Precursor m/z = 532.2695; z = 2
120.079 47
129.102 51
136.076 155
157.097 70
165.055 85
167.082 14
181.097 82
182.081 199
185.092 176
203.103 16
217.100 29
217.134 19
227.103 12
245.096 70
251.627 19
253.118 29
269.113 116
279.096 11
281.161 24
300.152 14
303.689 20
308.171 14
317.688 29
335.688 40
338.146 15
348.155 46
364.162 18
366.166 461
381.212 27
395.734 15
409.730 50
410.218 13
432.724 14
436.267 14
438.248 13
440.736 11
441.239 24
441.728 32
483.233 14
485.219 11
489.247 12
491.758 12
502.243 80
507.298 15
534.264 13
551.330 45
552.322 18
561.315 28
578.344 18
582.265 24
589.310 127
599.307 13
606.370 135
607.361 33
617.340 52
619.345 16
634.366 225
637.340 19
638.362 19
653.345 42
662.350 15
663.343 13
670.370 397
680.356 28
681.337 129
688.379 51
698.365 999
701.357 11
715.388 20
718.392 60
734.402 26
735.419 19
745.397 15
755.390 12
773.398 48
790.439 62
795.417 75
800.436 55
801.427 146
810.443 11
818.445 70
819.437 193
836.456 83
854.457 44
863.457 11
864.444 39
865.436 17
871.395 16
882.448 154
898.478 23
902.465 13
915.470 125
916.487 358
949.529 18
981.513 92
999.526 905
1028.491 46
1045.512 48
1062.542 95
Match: M[Oxidation]PTRPVPSY
Estimated confidence: 0.99
Lower-ranked matches: nothing close
Calculated monoisotopic mass: 1062.5168 Da | Mass error: +7.2 ppm | Share of listed intensity explained: 60% | Cleavages seen: 8 of 8 | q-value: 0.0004 | Protein's organism: Homo sapiens | Measured neutral mass: 1062.524 Da
Labelled peaks:
| m/z | ion |
|---|---|
| 182.081 | y1 +Y |
| 269.113 | y2 +S |
| 366.166 | y3 +P |
| 718.392 | y6 +RPV |
| 819.437 | y7 +T |
| 410.218 | y7++ |
| 916.487 | y8 +P |
| 245.096 | b2 +M[Oxidation]P |
| 502.243 | b4 +TR |
| 251.627 | b4++ |
| 300.152 | b5++ +P |
| 698.365 | b6 +V |
| 795.417 | b7 +P |
| 882.448 | b8 +S |
| 441.728 | b8++ |
| 348.155 | y3-H2O |
| 701.357 | y6-NH3 |
| 801.427 | y7-H2O |
| 898.478 | y8-H2O |
| 181.097 | b2-CH4SO |
| 438.248 | b4-CH4SO |
| 485.219 | b4-NH3 |
| 582.265 | b5-NH3 |
| 634.366 | b6-CH4SO |
| 680.356 | b6-H2O |
| 681.337 | b6-NH3 |
| 864.444 | b8-H2O |
| 432.724 | b8-H2O++ |
| 217.100 | a2 |
| 670.370 | a6 |
| 854.457 | a8 |
| 157.097 | int. PS-CO |
| 167.082 | int. PS-H2O |
| 185.092 | int. PS |
| 381.212 | int. PVPS |
| 551.330 | int. PTRPV |
| 136.076 | Y immonium |

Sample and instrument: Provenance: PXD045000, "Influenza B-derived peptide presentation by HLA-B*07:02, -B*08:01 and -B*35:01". Taxon: Homo sapiens. The sample: strain: C1R.B*35:01; material: B-lymphoblastoid cells; genotype: transfected with HLA-B*35:01; treatment: uninfected; extract: HLA class I peptides immunopurified with W6/32 antibody; fraction: pool 2. No protease was used to prepare these peptides. The mass spectrometer was Q Exactive.